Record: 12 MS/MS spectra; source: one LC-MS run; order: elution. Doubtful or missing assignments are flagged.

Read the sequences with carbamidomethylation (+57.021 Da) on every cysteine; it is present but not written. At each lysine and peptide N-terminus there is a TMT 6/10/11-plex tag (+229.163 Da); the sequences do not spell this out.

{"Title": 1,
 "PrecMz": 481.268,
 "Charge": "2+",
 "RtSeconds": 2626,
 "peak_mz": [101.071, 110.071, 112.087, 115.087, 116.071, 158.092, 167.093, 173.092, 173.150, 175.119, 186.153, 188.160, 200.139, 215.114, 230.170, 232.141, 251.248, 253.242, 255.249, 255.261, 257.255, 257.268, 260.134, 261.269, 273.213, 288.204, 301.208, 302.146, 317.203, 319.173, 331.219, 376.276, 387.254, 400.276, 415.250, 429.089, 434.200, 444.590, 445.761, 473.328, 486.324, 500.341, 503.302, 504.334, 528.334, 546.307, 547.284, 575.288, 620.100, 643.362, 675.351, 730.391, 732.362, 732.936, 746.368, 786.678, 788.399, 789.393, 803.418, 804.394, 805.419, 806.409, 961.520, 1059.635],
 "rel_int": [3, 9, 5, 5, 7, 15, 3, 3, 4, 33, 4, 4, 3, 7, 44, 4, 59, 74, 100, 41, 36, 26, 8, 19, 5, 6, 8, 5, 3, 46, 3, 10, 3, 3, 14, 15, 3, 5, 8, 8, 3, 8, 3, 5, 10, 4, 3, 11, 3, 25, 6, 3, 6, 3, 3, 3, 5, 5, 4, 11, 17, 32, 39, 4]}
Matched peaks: 175.119 y_1 | 232.141 y_2 | 319.173 y_3 | 434.200 y_4 | 547.284 y_5 | 301.208 b_1 | 415.250 b_2 | 528.334 b_3 | 643.362 b_4 | 730.391 b_5 | 158.092 y_1-17 | 215.114 y_2-17 | 302.146 y_3-17 | 273.213 a_1 | 387.254 a_2 | 500.341 a_3 | 112.087 immonium R-17 | 230.170 intact tag
Match: ANIDSGR (prob. 90%)
Molecular formula: C36[13C]4H69N12[15N]O14
Share of listed intensity explained: 28%
From protein: Interferon regulatory factor 3 (A0A3Q2CHK4)
Location: 14-20
Measured neutral mass: 960.521 Da

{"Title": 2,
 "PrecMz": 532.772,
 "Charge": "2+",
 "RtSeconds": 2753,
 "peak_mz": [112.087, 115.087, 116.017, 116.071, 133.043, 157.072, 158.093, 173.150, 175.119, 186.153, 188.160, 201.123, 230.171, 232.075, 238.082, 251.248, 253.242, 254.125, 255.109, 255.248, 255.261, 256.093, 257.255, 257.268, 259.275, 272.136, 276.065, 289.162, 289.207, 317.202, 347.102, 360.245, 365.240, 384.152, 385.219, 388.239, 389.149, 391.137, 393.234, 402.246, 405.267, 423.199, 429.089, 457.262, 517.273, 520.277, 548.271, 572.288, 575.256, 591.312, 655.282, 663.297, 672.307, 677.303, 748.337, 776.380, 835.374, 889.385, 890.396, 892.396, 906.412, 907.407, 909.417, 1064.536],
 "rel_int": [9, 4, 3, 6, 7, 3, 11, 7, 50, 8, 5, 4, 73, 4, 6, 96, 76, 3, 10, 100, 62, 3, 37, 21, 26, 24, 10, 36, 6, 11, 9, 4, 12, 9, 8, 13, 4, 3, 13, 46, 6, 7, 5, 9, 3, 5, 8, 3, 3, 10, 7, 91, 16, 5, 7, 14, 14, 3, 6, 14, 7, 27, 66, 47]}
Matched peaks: 175.119 y_1 | 289.162 y_2 | 575.256 y_6 | 672.307 y_7 | 393.234 b_1 | 776.380 b_6 | 158.093 y_1-17 | 272.136 y_2-17 | 655.282 y_7-17 | 365.240 a_1 | 1064.536 parent | 112.087 immonium R-17 | 230.171 intact tag
Match: YPGGGDNR (prob. 65%)
Measured neutral mass: 1063.529 Da

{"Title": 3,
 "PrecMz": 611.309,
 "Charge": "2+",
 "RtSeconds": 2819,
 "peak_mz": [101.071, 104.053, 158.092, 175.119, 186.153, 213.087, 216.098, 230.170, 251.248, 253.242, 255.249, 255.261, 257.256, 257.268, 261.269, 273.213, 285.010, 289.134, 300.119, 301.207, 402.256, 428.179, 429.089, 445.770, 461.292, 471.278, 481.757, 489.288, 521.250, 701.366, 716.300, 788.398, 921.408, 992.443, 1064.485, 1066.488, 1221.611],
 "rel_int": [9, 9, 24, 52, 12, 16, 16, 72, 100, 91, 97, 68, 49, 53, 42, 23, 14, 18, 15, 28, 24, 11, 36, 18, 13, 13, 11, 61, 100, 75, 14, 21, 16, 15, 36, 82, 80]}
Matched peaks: 175.119 y_1 | 521.250 y_4 | 921.408 y_8 | 301.207 b_1 | 402.256 b_2 | 489.288 b_3 | 701.366 b_5 | 788.398 b_6 | 158.092 y_1-17 | 289.134 y_2-17 | 716.300 y_6-17 | 471.278 b_3-18 | 273.213 a_1 | 461.292 a_3 | 1221.611 parent | 300.119 internal SPD | 428.179 internal PDSQ | 101.071 immonium Q | 104.053 immonium M | 230.170 intact tag
Match: ATSPDSQMR (prob. 90%)
Molecular formula: C46[13C]4H85N14[15N]O18S
Share of listed intensity explained: 47%
From protein: Uncharacterized protein (A0A3Q2G6Z1)
Location: 106-114
Measured neutral mass: 1220.603 Da

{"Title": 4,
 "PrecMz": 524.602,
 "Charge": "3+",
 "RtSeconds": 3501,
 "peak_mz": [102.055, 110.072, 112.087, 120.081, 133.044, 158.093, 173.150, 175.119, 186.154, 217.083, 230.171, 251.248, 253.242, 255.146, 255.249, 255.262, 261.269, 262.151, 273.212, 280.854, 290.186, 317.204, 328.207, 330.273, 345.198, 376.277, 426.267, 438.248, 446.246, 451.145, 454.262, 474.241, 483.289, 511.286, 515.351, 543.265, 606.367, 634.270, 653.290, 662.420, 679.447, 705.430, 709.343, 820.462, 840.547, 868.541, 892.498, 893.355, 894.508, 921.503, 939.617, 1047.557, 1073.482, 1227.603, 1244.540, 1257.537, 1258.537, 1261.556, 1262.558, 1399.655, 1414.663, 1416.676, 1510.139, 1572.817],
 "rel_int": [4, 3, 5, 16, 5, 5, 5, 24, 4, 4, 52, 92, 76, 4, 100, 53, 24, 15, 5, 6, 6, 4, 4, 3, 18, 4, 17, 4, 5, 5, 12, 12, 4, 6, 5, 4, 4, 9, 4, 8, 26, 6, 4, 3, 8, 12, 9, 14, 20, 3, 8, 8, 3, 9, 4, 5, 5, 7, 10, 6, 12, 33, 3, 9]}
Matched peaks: 175.119 y_1 | 679.447 y_3 | 1227.603 y_8 | 345.198 b_1 | 474.241 b_2 | 634.270 b_3 | 893.355 b_6 | 158.093 y_1-17 | 515.351 y_2-17 | 662.420 y_3-17 | 921.503 y_6-17 | 317.204 a_1 | 446.246 a_2 | 102.055 immonium E | 112.087 immonium R-17 | 120.081 immonium F | 133.044 immonium C(cam) | 230.171 intact tag
Match: DECSGDFKR (prob. 70%)
Measured neutral mass: 1570.784 Da

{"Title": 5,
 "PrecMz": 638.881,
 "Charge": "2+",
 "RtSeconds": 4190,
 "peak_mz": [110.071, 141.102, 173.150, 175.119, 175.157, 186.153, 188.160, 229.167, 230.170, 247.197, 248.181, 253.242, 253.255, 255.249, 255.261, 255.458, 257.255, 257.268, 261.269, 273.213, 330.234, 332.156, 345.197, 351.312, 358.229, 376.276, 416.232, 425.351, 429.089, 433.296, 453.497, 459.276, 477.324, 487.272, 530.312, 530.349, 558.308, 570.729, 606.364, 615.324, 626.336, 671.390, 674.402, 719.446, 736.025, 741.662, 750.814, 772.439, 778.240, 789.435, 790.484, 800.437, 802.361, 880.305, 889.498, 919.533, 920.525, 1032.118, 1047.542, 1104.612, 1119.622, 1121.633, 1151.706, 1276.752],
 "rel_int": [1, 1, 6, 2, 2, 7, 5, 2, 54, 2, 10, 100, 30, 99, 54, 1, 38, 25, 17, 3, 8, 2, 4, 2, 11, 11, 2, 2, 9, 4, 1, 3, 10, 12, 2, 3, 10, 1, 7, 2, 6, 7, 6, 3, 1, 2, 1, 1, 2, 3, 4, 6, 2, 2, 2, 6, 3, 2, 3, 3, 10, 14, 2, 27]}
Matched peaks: 376.276 y_1 | 477.324 y_2 | 606.364 y_3 | 719.446 y_4 | 790.484 y_5 | 919.533 y_6 | 358.229 b_1 | 487.272 b_2 | 558.308 b_3 | 671.390 b_4 | 800.437 b_5 | 330.234 a_1 | 459.276 a_2 | 530.312 a_3 | 772.439 a_5 | 1276.752 parent | 230.170 intact tag
Match: QEALETK (prob. 80%)
Measured neutral mass: 1275.747 Da

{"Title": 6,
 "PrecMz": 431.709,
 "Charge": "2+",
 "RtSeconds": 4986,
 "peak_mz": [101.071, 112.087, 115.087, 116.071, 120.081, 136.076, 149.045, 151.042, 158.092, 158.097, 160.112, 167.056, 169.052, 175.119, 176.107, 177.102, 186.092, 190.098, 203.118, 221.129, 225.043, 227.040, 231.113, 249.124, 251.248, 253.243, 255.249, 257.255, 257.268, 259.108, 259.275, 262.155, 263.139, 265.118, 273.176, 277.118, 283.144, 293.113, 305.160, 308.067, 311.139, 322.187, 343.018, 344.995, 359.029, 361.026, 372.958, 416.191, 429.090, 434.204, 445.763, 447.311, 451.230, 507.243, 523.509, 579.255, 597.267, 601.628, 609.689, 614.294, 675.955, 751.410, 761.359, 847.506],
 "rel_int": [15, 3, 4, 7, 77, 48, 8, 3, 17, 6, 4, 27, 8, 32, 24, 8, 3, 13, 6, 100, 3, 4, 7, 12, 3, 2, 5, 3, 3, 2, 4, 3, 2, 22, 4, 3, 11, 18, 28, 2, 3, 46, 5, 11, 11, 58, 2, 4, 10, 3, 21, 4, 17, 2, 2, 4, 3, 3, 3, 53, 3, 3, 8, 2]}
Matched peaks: none
Match: none found
Measured neutral mass: 861.403 Da

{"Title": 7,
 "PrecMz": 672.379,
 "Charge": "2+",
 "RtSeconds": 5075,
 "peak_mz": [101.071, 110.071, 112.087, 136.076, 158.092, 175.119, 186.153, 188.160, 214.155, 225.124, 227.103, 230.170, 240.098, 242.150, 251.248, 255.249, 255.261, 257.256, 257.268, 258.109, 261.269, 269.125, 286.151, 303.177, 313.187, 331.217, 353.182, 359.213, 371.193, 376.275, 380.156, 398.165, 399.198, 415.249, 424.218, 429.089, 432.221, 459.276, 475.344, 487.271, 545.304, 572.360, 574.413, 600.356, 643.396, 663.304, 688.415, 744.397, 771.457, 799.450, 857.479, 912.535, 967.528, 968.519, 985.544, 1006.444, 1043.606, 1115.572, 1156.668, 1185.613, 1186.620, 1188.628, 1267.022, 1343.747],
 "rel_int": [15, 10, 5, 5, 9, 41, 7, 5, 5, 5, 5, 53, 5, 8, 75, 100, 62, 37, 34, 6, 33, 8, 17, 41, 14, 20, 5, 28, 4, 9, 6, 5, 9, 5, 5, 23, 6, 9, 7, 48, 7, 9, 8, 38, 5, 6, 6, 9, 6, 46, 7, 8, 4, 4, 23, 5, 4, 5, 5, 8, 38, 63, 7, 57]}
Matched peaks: 175.119 y_1 | 303.177 y_2 | 432.221 y_3 | 545.304 y_4 | 744.397 y_6 | 857.479 y_7 | 985.544 y_8 | 359.213 b_1 | 487.271 b_2 | 600.356 b_3 | 799.450 b_5 | 912.535 b_6 | 158.092 y_1-17 | 286.151 y_2-17 | 967.528 y_8-18 | 968.519 y_8-17 | 331.217 a_1 | 459.276 a_2 | 572.360 a_3 | 771.457 a_5 | 1343.747 parent | 313.187 internal QLA | 353.182 internal QLE-18 | 371.193 internal QLE | 101.071 immonium Q | 112.087 immonium R-17 | 230.170 intact tag
Match: EQLAQLEQR (prob. 95%)
Molecular formula: C54[13C]4H99N16[15N]O19
Share of listed intensity explained: 45%
Measured neutral mass: 1342.743 Da

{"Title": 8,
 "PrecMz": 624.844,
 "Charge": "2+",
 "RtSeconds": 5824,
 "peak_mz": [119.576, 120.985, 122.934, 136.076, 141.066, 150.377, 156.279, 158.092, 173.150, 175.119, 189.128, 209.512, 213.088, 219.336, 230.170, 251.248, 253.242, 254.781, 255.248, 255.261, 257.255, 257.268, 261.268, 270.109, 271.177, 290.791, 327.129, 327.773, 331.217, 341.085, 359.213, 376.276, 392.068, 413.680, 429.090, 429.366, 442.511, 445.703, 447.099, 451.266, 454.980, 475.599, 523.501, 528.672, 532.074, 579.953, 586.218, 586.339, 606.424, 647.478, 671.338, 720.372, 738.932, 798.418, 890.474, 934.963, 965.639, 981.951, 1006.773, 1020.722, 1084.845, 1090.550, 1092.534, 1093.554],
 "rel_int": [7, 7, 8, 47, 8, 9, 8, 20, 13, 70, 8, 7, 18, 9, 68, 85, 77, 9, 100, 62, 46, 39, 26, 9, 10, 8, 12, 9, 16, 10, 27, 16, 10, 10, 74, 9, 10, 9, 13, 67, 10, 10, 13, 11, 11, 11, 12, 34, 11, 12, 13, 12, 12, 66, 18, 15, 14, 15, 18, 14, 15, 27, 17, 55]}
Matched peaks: 175.119 y_1 | 451.266 y_3 | 720.372 y_6 | 890.474 y_8 | 359.213 b_1 | 586.339 b_4 | 798.418 b_6 | 158.092 y_1-17 | 271.177 y_2-17 | 331.217 a_1 | 270.109 internal GPD | 327.129 internal GGPD | 136.076 immonium Y | 230.170 intact tag
Match: ELGGPDYLR (prob. 60%)
Measured neutral mass: 1247.673 Da

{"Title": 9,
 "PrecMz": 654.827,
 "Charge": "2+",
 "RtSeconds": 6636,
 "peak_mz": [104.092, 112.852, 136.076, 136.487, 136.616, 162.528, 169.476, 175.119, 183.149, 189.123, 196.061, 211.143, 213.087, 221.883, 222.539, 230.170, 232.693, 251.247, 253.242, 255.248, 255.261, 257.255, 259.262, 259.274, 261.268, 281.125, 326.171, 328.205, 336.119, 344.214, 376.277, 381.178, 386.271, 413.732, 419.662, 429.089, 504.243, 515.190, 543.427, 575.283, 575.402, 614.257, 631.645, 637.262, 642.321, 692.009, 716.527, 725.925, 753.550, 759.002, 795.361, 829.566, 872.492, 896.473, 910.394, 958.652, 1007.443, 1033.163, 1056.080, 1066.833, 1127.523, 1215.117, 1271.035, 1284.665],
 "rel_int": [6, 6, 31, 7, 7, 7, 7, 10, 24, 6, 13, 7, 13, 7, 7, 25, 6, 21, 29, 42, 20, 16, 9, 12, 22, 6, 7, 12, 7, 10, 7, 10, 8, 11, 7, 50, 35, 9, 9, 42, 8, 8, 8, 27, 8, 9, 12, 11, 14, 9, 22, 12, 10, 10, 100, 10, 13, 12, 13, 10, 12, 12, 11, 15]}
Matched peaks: 189.123 y_2 | 344.214 b_1 | 504.243 b_2 | 575.283 b_3 | 795.361 b_5 | 910.394 b_6 | 1007.443 b_7 | 326.171 internal DPI | 336.119 internal YGD | 136.076 immonium Y | 230.170 intact tag
Match: NCAYGDPIVA (prob. 85%)
Molecular formula: C54[13C]4H90N13[15N]O18S
Share of listed intensity explained: 31%
From protein: Cathepsin Z (A0A3Q2CZN3)
Location: 299-308
Measured neutral mass: 1307.639 Da

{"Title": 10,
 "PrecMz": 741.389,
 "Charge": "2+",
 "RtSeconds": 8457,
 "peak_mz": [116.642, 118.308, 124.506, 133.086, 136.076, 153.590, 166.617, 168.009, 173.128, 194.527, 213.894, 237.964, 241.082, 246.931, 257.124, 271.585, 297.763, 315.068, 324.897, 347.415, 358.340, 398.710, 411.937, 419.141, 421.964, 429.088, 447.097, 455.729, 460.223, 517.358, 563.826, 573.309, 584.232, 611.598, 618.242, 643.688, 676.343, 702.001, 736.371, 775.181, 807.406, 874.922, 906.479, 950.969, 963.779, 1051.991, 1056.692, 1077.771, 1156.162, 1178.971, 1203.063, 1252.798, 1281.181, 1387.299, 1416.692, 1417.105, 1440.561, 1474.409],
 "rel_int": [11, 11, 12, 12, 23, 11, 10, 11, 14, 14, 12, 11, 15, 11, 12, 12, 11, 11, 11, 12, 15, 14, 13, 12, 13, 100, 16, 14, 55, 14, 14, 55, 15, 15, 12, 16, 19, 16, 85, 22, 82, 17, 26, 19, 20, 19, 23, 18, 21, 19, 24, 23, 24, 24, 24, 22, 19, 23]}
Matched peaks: 460.223 b_2 | 573.309 b_3 | 736.371 b_4 | 807.406 b_5 | 906.479 b_6 | 257.124 y_2-18 | 136.076 immonium Y
Match: DDLYAVTSLQQ (prob. 60%)
Measured neutral mass: 1480.763 Da

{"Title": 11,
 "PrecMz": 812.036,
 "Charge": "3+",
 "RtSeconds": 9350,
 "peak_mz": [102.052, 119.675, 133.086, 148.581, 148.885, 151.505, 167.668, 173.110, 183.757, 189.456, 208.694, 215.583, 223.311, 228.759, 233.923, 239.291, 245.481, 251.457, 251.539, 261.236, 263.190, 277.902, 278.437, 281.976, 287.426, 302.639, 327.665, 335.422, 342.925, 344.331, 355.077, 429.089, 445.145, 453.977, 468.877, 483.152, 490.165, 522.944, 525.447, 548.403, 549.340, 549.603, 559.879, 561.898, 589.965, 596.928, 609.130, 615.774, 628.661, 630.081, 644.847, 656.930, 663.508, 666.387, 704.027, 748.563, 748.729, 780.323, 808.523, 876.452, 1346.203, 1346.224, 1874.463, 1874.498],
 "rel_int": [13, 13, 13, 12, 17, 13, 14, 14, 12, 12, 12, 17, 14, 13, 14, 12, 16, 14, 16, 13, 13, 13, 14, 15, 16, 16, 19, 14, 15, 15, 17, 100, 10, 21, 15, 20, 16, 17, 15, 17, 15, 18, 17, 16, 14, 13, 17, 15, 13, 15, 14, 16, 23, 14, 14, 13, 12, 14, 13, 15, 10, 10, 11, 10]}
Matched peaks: none
Match: no confident match
Measured neutral mass: 2433.086 Da

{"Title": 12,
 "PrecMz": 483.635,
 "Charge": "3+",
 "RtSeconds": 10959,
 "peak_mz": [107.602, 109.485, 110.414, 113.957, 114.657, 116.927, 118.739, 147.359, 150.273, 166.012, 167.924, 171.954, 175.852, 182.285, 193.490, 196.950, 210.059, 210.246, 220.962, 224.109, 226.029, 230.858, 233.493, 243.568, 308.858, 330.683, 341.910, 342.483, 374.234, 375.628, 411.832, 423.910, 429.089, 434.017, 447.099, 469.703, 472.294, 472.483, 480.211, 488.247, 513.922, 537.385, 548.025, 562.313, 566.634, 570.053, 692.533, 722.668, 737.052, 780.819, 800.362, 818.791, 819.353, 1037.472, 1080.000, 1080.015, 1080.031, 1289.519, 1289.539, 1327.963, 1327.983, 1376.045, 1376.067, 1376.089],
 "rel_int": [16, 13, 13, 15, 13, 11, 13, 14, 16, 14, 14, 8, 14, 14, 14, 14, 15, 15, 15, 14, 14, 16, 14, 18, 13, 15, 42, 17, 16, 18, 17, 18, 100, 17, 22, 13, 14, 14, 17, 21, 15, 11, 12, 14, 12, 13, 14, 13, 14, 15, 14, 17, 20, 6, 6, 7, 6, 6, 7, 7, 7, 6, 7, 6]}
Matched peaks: none
Match: unknown
Measured neutral mass: 1447.883 Da

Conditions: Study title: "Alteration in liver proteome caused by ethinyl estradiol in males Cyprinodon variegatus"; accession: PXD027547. The sample analysed here came from Cyprinodon variegatus. Liver proteins extracted in urea/thiourea/CHAPS by sonication, acetone precipitated, trypsin digested, TMT10-plex labelled, pooled, high-pH reversed-phase fractionated into 8 fractions; nanoLC (EASY-nLC) ESI-MS/MS on LTQ Orbitrap Elite. Recorded for this sample: run type: fraction series; material: liver; sex: male; TMT mix: 5 ethinyl estradiol 100 ng/L pools and 5 solvent control (DMSO) pools; time: 7 days exposure. The proteins had been digested by trypsin. For these measurements the instrument was LTQ Orbitrap Elite.